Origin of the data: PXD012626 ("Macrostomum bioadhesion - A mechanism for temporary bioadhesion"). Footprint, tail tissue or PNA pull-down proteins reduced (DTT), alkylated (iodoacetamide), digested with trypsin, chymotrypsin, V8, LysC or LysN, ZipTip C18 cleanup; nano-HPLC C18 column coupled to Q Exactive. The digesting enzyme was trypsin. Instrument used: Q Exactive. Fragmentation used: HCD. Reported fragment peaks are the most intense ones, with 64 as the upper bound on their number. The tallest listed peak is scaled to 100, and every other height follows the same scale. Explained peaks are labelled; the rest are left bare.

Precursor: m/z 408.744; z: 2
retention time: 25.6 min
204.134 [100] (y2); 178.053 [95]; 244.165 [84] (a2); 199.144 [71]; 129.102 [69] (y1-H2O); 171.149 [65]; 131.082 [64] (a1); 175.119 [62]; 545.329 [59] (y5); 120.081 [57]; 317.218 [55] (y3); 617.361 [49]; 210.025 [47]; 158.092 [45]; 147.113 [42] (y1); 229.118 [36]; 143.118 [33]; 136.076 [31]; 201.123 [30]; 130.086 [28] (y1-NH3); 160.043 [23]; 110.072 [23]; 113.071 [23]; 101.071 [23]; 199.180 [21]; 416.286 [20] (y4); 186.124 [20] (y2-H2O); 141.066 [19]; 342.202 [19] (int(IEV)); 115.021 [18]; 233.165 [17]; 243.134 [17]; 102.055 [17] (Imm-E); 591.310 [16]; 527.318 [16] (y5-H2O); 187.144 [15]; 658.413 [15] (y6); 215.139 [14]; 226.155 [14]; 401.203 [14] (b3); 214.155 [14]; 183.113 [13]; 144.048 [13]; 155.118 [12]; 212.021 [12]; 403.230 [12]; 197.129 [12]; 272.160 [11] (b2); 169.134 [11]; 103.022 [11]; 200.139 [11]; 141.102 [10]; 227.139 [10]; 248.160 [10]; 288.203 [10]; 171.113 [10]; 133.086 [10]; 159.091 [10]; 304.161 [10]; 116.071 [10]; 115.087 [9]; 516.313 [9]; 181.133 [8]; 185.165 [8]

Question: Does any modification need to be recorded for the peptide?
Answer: Yes, list carbamidomethylation on the N-terminus.

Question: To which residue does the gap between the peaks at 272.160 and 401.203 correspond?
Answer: For a gap of 129.043, the match is glutamate (E), with residue mass 129.043.

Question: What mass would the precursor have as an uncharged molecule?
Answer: 815.473 Da = 2 × (m/z − 1.00728).

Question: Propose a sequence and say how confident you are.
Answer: (+57.02)-TIEVIGK
Reliability: fairly high
Other possibilities: n/a

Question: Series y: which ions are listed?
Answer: y1, y2, y3, y4, y5 and y6.